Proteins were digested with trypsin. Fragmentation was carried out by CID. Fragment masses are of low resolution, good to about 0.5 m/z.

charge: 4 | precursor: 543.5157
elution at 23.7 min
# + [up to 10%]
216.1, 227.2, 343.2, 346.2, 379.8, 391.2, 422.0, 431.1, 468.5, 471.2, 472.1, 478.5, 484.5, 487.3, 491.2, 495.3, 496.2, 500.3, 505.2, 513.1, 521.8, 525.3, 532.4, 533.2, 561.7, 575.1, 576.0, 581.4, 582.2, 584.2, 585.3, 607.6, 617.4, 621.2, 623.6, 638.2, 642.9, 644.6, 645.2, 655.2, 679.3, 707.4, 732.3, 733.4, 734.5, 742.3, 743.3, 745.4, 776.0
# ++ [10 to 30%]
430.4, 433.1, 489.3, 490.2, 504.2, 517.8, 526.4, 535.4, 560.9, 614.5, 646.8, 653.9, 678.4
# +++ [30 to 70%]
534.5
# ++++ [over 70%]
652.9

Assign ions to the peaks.
mz,ion
391.2,y3 +SER
490.2,y4 +V
621.2,y5 +M
678.4,y12^2+
742.3,y13^2+ +Q
581.4,y15^3+ +EE
614.5,y16^3+ +V
652.9,y17^3+ +D
216.1,b2 +SK
430.4,b4 +DV
517.8,b14^3+
534.5,y9-H2O^2+ or b10-H2O^2+
491.2,y4 13C

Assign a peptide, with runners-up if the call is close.
SKDVEEQAAKPTEHMVSER (prob. 99%)